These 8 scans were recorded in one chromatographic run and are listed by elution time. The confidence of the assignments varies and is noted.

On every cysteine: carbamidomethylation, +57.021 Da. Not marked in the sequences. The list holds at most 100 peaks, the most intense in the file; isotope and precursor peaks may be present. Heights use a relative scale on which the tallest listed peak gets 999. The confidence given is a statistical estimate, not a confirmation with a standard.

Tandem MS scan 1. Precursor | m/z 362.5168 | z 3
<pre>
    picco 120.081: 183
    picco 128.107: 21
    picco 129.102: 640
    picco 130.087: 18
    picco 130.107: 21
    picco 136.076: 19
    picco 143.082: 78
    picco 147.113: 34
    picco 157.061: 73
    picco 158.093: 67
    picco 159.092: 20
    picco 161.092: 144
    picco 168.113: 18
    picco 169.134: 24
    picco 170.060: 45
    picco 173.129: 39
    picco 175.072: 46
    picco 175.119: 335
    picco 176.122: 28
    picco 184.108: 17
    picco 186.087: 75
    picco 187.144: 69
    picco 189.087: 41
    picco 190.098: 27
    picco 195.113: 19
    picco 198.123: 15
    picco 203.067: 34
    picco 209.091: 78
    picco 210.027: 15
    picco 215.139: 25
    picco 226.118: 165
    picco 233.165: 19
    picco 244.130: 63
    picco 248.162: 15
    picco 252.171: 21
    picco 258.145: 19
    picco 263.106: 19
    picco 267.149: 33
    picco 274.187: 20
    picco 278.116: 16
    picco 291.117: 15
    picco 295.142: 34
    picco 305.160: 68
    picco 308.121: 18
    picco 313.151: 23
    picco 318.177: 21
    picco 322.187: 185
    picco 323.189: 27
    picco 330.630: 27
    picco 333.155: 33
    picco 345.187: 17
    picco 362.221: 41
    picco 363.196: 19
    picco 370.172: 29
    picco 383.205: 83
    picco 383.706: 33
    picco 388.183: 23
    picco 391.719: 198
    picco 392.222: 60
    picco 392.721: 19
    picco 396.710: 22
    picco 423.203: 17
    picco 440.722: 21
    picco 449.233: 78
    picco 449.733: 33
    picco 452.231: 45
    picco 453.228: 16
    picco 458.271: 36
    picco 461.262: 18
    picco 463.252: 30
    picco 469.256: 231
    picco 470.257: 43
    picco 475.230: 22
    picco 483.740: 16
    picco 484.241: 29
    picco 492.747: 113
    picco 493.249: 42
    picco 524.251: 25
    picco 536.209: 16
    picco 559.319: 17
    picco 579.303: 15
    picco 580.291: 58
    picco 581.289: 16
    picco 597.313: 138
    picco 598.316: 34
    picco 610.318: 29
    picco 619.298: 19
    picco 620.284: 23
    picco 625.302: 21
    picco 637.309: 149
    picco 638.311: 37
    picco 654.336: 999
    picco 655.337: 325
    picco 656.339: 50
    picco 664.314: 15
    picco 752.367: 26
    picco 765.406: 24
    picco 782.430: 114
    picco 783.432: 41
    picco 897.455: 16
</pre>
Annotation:
y(1) +R: 175.119
y(2) +F: 322.187
y(3) +F: 469.256
y(4) +Q: 597.313
y(5) +G: 654.336
y(6) +K: 782.430
y(6)²⁺: 391.719
y(7) +D: 897.455
y(7)²⁺: 449.233
y(8)²⁺ +S: 492.747
b(2) +TS: 189.087
y(1)-NH3: 158.093
y(2)-NH3: 305.160
y(3)-NH3: 452.231
y(4)-H2O: 579.303
y(4)-NH3: 580.291
y(5)-NH3: 637.309
y(6)-NH3: 765.406
y(6)-NH3²⁺: 383.205
y(7)-NH3²⁺: 440.722
y(8)-H2O²⁺: 483.740
a(2): 161.092
int. SD-CO: 175.072
int. GQ: 186.087
int. SD: 203.067
int. DK: 244.130
int. FF-CO: 267.149
int. FF: 295.142
int. GQF: 333.155
int. SDKG: 388.183
int. QFF: 423.203
imm(F): 120.081
y(1) iso1: 176.122
y(2) iso1: 323.189
y(6)-NH3²⁺ iso1: 383.706
y(6)²⁺ iso1: 392.222
y(6)²⁺ iso2: 392.721
y(7)²⁺ iso1: 449.733
y(3) iso1: 470.257
y(8)²⁺ iso1: 493.249
y(4)-NH3 iso1: 581.289
y(4) iso1: 598.316
y(5)-NH3 iso1: 638.311
y(5) iso1: 655.337
y(5) iso2: 656.339
y(6) iso1: 783.432
Match: TSDKGQFFR
Confidence: confident
Runners-up: none close
Error: -1.5 ppm | Bond coverage: 8 of 8 | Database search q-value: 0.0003 | Source protein: Cadherin-5 (CDH5, P33151)

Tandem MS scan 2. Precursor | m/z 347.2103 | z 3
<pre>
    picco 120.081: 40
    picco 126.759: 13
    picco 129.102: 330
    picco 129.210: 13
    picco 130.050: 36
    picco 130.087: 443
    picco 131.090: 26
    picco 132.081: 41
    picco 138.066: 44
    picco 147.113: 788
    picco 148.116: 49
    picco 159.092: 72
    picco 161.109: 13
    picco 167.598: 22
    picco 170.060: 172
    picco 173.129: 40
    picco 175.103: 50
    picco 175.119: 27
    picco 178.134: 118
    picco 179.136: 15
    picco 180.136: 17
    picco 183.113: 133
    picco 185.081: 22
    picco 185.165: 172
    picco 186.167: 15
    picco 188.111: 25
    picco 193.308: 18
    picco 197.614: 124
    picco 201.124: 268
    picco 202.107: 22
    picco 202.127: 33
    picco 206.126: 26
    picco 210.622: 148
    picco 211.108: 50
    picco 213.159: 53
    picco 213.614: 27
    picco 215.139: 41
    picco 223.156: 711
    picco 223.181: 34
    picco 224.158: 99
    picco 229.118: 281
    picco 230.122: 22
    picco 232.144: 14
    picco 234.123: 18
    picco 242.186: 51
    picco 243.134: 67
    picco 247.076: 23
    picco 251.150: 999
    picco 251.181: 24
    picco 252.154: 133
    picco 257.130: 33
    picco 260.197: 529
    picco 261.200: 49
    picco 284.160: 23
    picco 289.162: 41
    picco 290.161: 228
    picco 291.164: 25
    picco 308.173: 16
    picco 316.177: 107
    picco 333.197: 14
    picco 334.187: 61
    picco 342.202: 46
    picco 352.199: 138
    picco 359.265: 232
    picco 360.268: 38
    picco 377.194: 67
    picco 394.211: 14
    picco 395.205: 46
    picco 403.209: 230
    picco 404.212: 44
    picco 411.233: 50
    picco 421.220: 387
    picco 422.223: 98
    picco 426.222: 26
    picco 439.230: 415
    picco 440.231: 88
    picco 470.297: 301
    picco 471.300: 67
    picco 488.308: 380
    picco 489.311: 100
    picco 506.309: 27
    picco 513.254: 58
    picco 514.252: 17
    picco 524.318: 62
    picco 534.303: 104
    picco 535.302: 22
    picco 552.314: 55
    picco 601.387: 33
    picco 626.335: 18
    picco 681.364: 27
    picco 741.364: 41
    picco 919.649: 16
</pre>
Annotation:
y(1) +K: 147.113
y(2) +I: 260.197
y(3) +V: 359.265
y(3)²⁺: 180.136
y(4) +E: 488.308
y(5) +L: 601.387
b(2) +HI: 251.150
b(3) +T: 352.199
b(4) +S: 439.230
b(5) +L: 552.314
b(6) +E: 681.364
y(1)-H2O: 129.102
y(1)-NH3: 130.087
y(2)-H2O: 242.186
y(4)-H2O: 470.297
b(3)-H2O: 334.187
b(3)-H2O²⁺: 167.598
b(4)-H2O: 421.220
b(5)-H2O: 534.303
a(2): 223.156
a(4): 411.233
a(5): 524.318
int. SL-CO: 173.129
int. SL-H2O: 183.113
int. VI-CO: 185.165
int. SL: 201.124
int. EV-H2O: 211.108
int. VI: 213.159
int. IT: 215.139
int. EV: 229.118
int. LE: 243.134
int. LEV: 342.202
y(1)-NH3 iso1: 131.090
y(1) iso1: 148.116
int. VI-CO iso1: 186.167
int. SL iso1: 202.127
a(2) iso1: 224.158
int. EV iso1: 230.122
b(2) iso1: 252.154
y(2) iso1: 261.200
y(3) iso1: 360.268
b(4)-H2O iso1: 422.223
b(4) iso1: 440.231
y(4)-H2O iso1: 471.300
y(4) iso1: 489.311
b(5)-H2O iso1: 535.302
Match: HITSLEVIK
Confidence: confident
Runners-up: none close
Error: +1.7 ppm | Bond coverage: 7 of 8 | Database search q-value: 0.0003

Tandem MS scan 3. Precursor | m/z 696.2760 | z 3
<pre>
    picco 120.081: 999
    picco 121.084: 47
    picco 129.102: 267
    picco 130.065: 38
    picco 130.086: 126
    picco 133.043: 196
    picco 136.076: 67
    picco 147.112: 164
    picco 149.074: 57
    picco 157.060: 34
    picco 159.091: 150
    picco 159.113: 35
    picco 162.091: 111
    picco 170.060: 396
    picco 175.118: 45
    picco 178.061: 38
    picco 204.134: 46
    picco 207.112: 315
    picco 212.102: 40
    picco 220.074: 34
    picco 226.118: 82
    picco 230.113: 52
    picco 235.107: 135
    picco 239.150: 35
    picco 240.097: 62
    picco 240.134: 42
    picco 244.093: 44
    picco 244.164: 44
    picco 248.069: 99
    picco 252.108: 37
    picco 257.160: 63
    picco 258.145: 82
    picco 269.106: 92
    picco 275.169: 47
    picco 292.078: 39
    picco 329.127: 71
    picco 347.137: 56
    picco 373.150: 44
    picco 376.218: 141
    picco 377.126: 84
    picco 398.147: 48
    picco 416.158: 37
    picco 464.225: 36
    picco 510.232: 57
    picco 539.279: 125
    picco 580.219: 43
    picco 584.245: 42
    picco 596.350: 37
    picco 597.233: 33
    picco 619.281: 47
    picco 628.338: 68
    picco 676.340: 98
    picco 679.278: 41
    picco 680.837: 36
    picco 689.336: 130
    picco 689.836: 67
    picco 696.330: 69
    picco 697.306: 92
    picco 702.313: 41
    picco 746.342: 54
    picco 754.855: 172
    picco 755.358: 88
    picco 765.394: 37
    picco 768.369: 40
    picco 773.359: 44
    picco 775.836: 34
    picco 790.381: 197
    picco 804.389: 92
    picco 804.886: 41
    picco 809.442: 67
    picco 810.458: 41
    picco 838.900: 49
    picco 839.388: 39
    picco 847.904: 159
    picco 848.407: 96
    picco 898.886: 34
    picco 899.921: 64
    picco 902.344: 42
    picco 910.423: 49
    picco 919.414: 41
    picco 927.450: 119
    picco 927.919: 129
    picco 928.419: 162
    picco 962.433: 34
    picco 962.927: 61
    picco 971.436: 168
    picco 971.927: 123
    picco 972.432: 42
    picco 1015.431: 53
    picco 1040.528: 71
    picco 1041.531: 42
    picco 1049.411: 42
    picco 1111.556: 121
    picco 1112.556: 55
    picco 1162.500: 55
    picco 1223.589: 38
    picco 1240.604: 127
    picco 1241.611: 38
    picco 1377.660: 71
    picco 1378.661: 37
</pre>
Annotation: none made
Match: unidentified

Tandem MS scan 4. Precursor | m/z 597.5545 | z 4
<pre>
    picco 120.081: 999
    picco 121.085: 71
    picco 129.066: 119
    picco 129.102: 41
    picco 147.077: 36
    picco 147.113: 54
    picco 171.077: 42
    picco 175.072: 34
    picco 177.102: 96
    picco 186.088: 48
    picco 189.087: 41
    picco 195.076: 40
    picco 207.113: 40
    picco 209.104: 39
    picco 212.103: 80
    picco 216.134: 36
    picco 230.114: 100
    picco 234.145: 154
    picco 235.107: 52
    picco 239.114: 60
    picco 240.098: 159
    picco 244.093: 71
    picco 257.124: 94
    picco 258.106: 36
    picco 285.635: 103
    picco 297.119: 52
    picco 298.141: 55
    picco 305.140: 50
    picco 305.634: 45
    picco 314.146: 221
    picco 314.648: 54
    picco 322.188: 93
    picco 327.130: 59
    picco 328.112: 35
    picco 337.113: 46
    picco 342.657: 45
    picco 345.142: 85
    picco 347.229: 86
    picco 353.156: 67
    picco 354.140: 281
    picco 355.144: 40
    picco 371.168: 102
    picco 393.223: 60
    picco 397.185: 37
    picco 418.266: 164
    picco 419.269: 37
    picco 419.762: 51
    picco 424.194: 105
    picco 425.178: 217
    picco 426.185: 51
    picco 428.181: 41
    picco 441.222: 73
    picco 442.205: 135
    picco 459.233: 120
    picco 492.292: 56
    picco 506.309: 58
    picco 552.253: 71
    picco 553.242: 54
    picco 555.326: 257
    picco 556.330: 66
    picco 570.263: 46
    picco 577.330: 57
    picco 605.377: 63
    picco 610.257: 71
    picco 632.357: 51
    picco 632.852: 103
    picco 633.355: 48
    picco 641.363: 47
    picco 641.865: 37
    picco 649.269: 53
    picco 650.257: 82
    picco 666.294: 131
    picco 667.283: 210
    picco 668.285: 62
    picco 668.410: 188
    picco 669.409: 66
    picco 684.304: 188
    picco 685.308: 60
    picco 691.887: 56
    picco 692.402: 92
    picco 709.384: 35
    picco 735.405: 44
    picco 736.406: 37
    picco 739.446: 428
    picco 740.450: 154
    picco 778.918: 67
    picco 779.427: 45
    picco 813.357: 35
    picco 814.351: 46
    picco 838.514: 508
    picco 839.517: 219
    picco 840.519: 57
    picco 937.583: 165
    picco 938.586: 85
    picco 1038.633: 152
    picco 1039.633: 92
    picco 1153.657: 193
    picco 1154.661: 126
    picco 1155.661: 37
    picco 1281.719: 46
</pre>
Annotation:
y(1) +K: 147.113
y(2) +S: 234.145
y(3) +L: 347.229
y(4) +A: 418.266
y(5) +H: 555.326
y(6) +L: 668.410
y(7) +A: 739.446
y(8) +V: 838.514
y(8)²⁺: 419.762
y(9) +V: 937.583
y(10) +T: 1038.633
y(11) +D: 1153.657
y(11)²⁺: 577.330
y(12) +Q: 1281.719
y(12)²⁺: 641.363
y(13)²⁺ +T: 691.887
y(14)²⁺ +S: 735.405
y(15)²⁺ +S: 778.918
b(2) +QQ: 257.124
b(3) +N: 371.168
b(4) +A: 442.205
b(5) +Q: 570.263
b(7) +GG: 684.304
y(1)-H2O: 129.102
y(2)-H2O: 216.134
y(12)-H2O²⁺: 632.357
y(12)-NH3²⁺: 632.852
b(2)-H2O: 239.114
b(2)-NH3: 240.098
b(3)-H2O: 353.156
b(3)-NH3: 354.140
b(4)-H2O: 424.194
b(4)-NH3: 425.178
b(5)-H2O: 552.253
b(5)-NH3: 553.242
b(6)-NH3: 610.257
b(7)-H2O: 666.294
b(7)-NH3: 667.283
b(8)-H2O: 813.357
b(8)-NH3: 814.351
int. SS-CO: 147.077
int. ST-H2O: 171.077
int. SS: 175.072
int. NA: 186.088
int. ST: 189.087
int. FS-CO: 207.113
int. HA: 209.104
int. TQ-H2O: 212.103
int. TQ: 230.114
int. FS: 235.107
int. QD: 244.093
int. QNA: 314.146
int. ALH: 322.188
int. TQD-H2O: 327.130
int. TQD: 345.142
int. ALHA: 393.223
imm(F): 120.081
imm(F) iso1: 121.085
b(3)-NH3 iso1: 355.144
y(4) iso1: 419.269
b(4)-NH3 iso1: 426.185
y(5) iso1: 556.330
y(12)-NH3²⁺ iso1: 633.355
y(12)²⁺ iso1: 641.865
b(7)-NH3 iso1: 668.285
y(6) iso1: 669.409
b(7) iso1: 685.308
y(7) iso1: 740.450
y(8) iso1: 839.517
y(8) iso2: 840.519
y(9) iso1: 938.586
y(10) iso1: 1039.633
y(11) iso1: 1154.661
y(11) iso2: 1155.661
Match: QQNAQGGFSSTQDTVVALHALSK
Confidence: confident
Runners-up: none close
Error: +0.5 ppm | Bond coverage: 20 of 22 | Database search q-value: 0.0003 | Source protein: Alpha-2-macroglobulin (A2M, P01023)

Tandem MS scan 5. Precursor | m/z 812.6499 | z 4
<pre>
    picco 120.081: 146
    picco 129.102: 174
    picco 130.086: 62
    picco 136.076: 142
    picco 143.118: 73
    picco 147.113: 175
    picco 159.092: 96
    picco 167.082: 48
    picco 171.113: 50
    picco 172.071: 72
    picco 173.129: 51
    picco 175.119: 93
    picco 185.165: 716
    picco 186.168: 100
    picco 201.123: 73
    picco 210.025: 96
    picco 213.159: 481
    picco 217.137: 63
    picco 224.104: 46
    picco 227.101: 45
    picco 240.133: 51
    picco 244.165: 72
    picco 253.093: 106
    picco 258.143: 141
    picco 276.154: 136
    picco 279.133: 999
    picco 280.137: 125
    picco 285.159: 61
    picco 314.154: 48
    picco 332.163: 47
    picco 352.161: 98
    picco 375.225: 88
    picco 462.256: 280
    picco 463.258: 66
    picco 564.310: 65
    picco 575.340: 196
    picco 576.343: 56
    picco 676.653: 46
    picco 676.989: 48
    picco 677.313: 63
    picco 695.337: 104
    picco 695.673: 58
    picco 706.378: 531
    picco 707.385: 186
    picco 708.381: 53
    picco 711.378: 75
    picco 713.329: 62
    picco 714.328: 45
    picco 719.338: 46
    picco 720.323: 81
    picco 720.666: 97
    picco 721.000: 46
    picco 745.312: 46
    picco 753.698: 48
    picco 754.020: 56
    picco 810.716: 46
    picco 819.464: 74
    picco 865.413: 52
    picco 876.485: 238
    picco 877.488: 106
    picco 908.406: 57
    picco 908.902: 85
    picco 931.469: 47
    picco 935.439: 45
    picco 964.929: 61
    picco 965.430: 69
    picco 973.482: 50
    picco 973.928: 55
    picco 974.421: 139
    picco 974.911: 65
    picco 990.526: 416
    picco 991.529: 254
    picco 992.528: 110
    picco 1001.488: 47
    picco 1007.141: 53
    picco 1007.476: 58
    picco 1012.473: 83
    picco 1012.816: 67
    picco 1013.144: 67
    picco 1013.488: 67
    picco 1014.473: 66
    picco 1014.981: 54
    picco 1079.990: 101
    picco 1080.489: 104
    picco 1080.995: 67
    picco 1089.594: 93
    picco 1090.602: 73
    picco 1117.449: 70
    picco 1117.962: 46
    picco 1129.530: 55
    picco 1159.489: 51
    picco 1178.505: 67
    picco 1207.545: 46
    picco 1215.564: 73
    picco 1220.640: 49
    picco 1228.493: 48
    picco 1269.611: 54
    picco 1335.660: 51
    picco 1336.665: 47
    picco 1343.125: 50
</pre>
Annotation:
y(1) +K: 147.113
y(2) +E: 276.154
y(3) +V: 375.225
y(4) +S: 462.256
y(5) +L: 575.340
y(6) +M: 706.378
y(7) +I: 819.464
y(8) +G: 876.485
y(9) +N: 990.526
y(10) +V: 1089.594
y(11) +M: 1220.640
y(12) +D: 1335.660
y(15)²⁺ +HEQ: 865.413
y(26)³⁺: 1012.473
b(2) +VL: 213.159
b(5) +VDH: 564.310
b(6) +F: 711.378
b(8) +GY: 931.469
b(17)²⁺: 1014.473
b(17)³⁺: 676.653
b(18)²⁺ +M: 1079.990
b(18)³⁺: 720.323
b(19)²⁺ +V: 1129.530
y(1)-H2O: 129.102
y(1)-NH3: 130.086
y(2)-H2O: 258.143
a(2): 185.165
int. GI-CO: 143.118
int. GI: 171.113
int. NG: 172.071
int. LS-CO: 173.129
int. LS: 201.123
int. DH: 253.093
int. MLS-H2O: 314.154
int. MLS: 332.163
int. VDH: 352.161
imm(F): 120.081
imm(Y): 136.076
a(2) iso1: 186.168
y(4) iso1: 463.258
y(5) iso1: 576.343
b(17)³⁺ iso1: 676.989
y(6) iso1: 707.385
y(8) iso1: 877.488
y(9) iso1: 991.529
y(9) iso2: 992.528
y(26)³⁺ iso1: 1012.816
y(26)³⁺ iso2: 1013.144
b(17)²⁺ iso1: 1014.981
b(18)²⁺ iso1: 1080.489
b(18)²⁺ iso2: 1080.995
y(10) iso1: 1090.602
y(12) iso1: 1336.665
Match: VLVDHFGYTKDDKHEQDMVNGIMLSVEK
Confidence: confident
Runners-up: none close
Error: +0.5 ppm | Bond coverage: 17 of 27 | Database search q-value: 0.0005 | Source protein: Apolipoprotein B-100 (APOB, P04114)

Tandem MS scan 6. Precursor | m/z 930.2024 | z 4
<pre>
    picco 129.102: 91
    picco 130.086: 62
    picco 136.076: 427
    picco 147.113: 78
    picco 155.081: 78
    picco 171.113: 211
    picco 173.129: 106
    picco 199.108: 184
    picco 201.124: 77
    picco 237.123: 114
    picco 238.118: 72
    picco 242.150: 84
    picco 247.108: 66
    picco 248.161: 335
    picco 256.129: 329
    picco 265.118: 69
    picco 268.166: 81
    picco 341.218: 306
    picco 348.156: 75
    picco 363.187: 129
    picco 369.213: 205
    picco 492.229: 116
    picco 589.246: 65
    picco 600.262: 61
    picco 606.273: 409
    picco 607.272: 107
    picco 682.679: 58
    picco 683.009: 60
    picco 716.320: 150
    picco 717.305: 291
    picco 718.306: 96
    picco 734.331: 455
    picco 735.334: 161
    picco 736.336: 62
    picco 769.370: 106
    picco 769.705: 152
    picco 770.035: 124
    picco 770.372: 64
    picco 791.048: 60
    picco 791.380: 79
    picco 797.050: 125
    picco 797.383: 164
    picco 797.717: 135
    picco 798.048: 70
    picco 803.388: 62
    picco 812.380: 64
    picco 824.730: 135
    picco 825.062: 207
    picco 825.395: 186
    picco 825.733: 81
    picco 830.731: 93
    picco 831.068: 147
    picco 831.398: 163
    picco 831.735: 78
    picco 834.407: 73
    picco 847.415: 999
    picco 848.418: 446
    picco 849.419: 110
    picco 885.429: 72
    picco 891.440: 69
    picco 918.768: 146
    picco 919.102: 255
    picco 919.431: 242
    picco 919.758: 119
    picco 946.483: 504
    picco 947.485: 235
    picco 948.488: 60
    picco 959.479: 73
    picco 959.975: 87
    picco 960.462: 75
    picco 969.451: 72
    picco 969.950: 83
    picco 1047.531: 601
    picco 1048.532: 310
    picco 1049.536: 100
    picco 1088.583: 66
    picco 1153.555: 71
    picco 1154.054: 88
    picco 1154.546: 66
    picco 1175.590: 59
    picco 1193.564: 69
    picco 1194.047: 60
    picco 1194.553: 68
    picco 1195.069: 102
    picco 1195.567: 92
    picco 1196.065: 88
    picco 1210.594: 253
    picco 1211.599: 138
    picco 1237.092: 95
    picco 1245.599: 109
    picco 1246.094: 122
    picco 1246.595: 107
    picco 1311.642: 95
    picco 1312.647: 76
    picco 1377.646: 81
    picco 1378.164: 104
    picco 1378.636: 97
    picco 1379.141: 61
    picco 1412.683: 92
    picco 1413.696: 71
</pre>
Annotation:
y(1) +K: 147.113
y(2) +T: 248.161
y(3) +D: 363.187
y(4) +E: 492.229
y(5) +N: 606.273
y(6) +Q: 734.331
y(7) +L: 847.415
y(8) +V: 946.483
y(9) +T: 1047.531
y(10) +Y: 1210.594
y(11) +T: 1311.642
y(12) +T: 1412.683
y(17)²⁺: 969.451
b(2) +TP: 199.108
b(3) +G: 256.129
b(4) +I: 369.213
b(14)²⁺: 834.407
b(16)²⁺ +IH: 959.479
b(18)³⁺ +AG: 682.679
b(20)²⁺ +ME: 1153.555
b(20)³⁺: 769.370
y(1)-H2O: 129.102
y(1)-NH3: 130.086
y(5)-NH3: 589.246
y(6)-H2O: 716.320
y(6)-NH3: 717.305
y(10)-NH3: 1193.564
y(21)-NH3²⁺: 1194.047
b(3)-H2O: 238.118
b(22)-H2O²⁺: 1245.599
b(24)-H2O²⁺: 1377.646
a(2): 171.113
a(4): 341.218
int. PG: 155.081
int. VT-CO: 173.129
int. VT: 201.124
int. TY-CO: 237.123
int. LQ: 242.150
int. TY-H2O: 247.108
int. TY: 265.118
int. PGI: 268.166
imm(Y): 136.076
y(5) iso1: 607.272
b(18)³⁺ iso1: 683.009
y(6)-NH3 iso1: 718.306
y(6) iso1: 735.334
y(6) iso2: 736.336
b(20)³⁺ iso1: 769.705
b(20)³⁺ iso2: 770.035
b(20)³⁺ iso3: 770.372
y(7) iso1: 848.418
y(7) iso2: 849.419
y(8) iso1: 947.485
y(8) iso2: 948.488
b(16)²⁺ iso1: 959.975
y(17)²⁺ iso1: 969.950
y(9) iso1: 1048.532
y(9) iso2: 1049.536
b(20)²⁺ iso1: 1154.054
b(20)²⁺ iso2: 1154.546
y(21)-NH3²⁺ iso1: 1194.553
y(10) iso1: 1211.599
b(22)-H2O²⁺ iso1: 1246.094
b(22)-H2O²⁺ iso2: 1246.595
y(11) iso1: 1312.647
y(12) iso1: 1413.696
Match: TPGIWLLHCHVTDHIHAGMETTYTVLQNEDTK
Confidence: confident
Runners-up: none close
Error: +2.4 ppm | Bond coverage: 19 of 31 | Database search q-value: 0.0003 | Source protein: Ceruloplasmin (CP, P00450)

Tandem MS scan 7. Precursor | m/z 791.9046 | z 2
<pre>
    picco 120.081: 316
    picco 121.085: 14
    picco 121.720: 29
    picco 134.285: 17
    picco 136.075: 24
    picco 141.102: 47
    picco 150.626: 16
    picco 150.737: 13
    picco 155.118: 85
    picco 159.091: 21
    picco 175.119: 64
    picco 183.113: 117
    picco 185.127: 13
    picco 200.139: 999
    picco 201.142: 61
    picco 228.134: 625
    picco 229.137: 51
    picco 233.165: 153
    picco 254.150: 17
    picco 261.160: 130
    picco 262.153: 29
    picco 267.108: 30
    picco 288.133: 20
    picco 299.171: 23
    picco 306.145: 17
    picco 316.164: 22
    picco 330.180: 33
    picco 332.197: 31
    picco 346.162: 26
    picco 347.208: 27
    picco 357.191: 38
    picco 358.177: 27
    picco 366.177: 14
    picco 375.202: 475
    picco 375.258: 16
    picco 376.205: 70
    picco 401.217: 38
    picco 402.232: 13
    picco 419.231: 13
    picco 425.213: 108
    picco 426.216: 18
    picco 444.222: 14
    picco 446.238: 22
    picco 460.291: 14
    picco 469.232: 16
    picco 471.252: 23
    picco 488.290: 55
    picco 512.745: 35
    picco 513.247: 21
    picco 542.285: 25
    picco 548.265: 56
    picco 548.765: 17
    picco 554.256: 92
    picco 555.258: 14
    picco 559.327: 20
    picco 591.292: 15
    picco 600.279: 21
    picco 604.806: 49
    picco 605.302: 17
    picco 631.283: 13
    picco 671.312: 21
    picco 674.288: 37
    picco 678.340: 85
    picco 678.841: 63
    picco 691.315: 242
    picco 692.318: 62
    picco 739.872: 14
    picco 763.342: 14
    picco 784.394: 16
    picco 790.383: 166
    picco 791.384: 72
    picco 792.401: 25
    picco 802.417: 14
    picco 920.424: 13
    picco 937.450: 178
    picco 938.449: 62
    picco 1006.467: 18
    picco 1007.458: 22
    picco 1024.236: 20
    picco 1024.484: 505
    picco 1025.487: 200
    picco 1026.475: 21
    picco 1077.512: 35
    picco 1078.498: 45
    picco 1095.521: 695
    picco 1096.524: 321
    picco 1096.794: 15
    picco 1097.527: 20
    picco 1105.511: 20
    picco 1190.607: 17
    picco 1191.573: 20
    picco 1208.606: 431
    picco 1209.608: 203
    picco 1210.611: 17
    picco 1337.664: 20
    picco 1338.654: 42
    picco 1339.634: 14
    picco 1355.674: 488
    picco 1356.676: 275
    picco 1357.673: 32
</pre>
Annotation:
y(1) +R: 175.119
y(2) +S: 262.153
y(3) +Y: 425.213
y(4) +E: 554.256
y(5) +H: 691.315
y(7) +FV: 937.450
y(7)²⁺: 469.232
y(8) +S: 1024.484
y(8)²⁺: 512.745
y(9) +A: 1095.521
y(9)²⁺: 548.265
y(10) +L: 1208.606
y(10)²⁺: 604.806
y(11) +F: 1355.674
y(11)²⁺: 678.340
b(2) +NI: 228.134
b(3) +F: 375.202
b(4) +L: 488.290
b(5) +A: 559.327
y(5)-NH3: 674.288
y(7)-NH3: 920.424
y(8)-H2O: 1006.467
y(8)-NH3: 1007.458
y(9)-H2O: 1077.512
y(9)-NH3: 1078.498
y(10)-NH3: 1191.573
y(11)-H2O: 1337.664
y(11)-NH3: 1338.654
b(3)-H2O: 357.191
b(3)-NH3: 358.177
a(2): 200.139
a(3): 347.208
a(4): 460.291
int. LA: 185.127
int. IF-CO: 233.165
int. IF: 261.160
int. HE: 267.108
int. ASF-H2O: 288.133
int. ASF: 306.145
int. FLA: 332.197
int. VHE: 366.177
int. FLAS: 419.231
int. FVHE: 513.247
imm(F): 120.081
imm(Y): 136.075
imm(F) iso1: 121.085
a(2) iso1: 201.142
b(2) iso1: 229.137
b(3) iso1: 376.205
y(3) iso1: 426.216
y(9)²⁺ iso1: 548.765
y(4) iso1: 555.258
y(10)²⁺ iso1: 605.302
y(11)²⁺ iso1: 678.841
y(5) iso1: 692.318
y(7) iso1: 938.449
y(8) iso1: 1025.487
y(9) iso1: 1096.524
y(9) iso2: 1097.527
y(10) iso1: 1209.608
y(10) iso2: 1210.611
y(11) iso1: 1356.676
y(11) iso2: 1357.673
Match: NIFLASFVHEYSR
Confidence: confident
Runners-up: none close
Error: +0.4 ppm | Bond coverage: 10 of 12 | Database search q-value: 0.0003 | Source protein: Alpha-fetoprotein (AFP, P02771)

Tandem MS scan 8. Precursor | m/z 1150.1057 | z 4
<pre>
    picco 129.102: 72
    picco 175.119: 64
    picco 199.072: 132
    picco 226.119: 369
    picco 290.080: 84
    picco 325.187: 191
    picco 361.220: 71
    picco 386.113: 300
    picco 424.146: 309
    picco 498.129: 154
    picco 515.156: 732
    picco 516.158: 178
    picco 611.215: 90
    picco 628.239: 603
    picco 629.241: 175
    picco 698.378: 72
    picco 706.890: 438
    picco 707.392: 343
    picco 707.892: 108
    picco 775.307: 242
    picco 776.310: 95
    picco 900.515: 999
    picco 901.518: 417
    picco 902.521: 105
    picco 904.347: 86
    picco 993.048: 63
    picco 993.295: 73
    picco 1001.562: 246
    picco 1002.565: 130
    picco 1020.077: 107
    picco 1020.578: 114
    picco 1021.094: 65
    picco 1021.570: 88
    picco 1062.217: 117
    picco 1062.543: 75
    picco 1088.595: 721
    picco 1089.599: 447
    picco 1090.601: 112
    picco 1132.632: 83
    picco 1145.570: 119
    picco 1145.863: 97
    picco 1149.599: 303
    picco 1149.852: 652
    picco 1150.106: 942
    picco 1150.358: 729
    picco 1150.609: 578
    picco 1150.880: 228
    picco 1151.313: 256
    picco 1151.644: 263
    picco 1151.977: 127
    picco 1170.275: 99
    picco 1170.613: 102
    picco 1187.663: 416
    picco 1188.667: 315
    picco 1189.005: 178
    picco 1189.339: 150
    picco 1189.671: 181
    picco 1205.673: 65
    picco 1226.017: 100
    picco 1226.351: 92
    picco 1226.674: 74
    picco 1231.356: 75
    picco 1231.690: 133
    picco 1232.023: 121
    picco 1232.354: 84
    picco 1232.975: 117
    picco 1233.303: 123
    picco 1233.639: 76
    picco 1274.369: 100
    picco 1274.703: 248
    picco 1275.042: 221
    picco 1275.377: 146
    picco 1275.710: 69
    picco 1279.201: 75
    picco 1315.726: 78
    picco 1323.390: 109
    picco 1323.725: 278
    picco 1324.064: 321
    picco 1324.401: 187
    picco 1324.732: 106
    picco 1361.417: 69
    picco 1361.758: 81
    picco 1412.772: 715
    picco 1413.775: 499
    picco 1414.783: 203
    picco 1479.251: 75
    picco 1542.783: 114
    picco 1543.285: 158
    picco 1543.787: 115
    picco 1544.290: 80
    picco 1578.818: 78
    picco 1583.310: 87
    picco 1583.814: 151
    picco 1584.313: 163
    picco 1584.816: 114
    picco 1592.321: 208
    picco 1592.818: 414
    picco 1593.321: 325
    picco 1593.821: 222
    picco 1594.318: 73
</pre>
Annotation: none made
Match: unidentified

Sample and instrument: The sample comes from Homo sapiens. Experimental condition: material: cord blood serum; clinical group: HLA-conferred type 1 diabetes risk; time: birth. Digest: trypsin. These are HCD spectra acquired on Q Exactive HF.